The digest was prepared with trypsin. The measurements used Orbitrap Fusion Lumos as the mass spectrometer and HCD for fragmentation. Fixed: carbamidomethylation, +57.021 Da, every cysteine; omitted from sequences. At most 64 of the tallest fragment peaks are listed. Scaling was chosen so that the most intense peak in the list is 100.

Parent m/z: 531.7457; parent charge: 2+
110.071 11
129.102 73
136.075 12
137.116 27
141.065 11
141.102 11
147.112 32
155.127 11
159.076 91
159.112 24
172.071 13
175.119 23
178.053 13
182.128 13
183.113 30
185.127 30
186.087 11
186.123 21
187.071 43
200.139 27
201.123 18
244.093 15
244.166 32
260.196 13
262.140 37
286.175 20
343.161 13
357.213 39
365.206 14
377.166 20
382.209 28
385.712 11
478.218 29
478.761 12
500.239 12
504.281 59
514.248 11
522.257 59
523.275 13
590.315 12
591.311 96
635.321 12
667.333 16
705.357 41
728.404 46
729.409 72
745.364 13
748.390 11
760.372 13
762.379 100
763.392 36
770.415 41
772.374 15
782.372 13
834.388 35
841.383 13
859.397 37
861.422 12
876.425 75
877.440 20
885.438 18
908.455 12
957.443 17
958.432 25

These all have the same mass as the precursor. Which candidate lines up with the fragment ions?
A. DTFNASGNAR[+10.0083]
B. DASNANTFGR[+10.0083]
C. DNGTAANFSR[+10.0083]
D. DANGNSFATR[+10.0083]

D
Ion matches (b and y): 1 for A, 3 for B, 1 for C and 9 for D.

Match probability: 0.99
Fragment annotation: 185.13 is y1, 286.18 is y2, 357.21 is y3, 504.28 is y4, 591.31 is y5, 705.36 is y6, 762.38 is y7, 876.43 is y8, 187.07 is b2, 859.40 is y8-NH3, 159.08 is a2